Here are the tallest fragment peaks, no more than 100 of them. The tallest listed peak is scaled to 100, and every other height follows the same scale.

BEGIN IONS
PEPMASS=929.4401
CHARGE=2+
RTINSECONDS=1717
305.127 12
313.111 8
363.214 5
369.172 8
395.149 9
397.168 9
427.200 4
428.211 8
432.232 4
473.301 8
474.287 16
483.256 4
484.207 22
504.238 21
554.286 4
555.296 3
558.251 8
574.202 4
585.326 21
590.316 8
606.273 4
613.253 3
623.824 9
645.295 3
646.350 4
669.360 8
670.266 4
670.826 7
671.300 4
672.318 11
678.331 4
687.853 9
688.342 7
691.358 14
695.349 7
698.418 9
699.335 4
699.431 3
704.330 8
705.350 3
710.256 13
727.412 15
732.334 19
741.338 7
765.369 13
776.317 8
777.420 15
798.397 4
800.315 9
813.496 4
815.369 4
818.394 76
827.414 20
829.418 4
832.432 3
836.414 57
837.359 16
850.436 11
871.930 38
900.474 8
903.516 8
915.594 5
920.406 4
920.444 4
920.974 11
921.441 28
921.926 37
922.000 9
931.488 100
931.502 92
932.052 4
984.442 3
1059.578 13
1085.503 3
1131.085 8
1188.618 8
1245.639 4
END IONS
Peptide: DAPAEEGEKLSEEALNR [99%]
PTMs: none; Elemental formula: C76H124N22O32; Bond coverage: 8 of 16; Observed mass: 1856.866 Da
Fragment matches: 818.394 y7, 931.488 y8, 1059.578 y9, 1188.618 y10, 1245.639 y11, 687.853 y12++, 836.414 y15++, 871.930 y16++, 484.207 b5, 613.253 b6, 670.266 b7, 827.414 y15-H2O++, 920.444 precursor-H2O++, 428.211 internal-EALN

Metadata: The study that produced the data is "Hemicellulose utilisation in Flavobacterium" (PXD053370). The sample was taken from Flavobacterium sp. F52. Recorded for this sample: strain: DSM2064 (UW101); material: whole cells; medium: minimal A medium with xyloglucan. Enzyme: trypsin. Acquisition instrument: Orbitrap Fusion.